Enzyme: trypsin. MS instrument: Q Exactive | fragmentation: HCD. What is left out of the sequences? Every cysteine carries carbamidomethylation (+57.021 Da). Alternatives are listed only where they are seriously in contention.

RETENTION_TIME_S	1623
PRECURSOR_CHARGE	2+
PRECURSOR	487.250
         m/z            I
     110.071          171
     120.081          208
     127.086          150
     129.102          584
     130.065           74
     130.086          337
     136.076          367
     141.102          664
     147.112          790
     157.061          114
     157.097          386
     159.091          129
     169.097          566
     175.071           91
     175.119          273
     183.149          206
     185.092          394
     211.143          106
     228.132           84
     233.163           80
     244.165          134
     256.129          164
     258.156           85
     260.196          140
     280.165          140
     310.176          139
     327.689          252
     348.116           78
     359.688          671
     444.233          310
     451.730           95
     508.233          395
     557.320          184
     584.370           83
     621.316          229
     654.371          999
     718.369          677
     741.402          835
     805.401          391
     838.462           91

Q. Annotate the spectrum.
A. 175.119 y1; 508.233 y3; 621.316 y4; 718.369 y5; 359.688 y5 2+; 805.401 y6; 451.730 y7 2+; 169.097 b2; 256.129 b3; 258.156 y2-CH4SO; 444.233 y3-CH4SO; 557.320 y4-CH4SO; 654.371 y5-CH4SO; 327.689 y5-CH4SO 2+; 741.402 y6-CH4SO; 141.102 a2; 228.132 a3; 159.091 W immonium

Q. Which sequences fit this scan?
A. APSPLWM(ox)R
Probability correct: 0.99

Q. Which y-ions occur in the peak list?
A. y1, y3, y4, y5, y6 and y7.

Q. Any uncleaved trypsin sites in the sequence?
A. There are none.

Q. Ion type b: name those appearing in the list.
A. b2 and b3.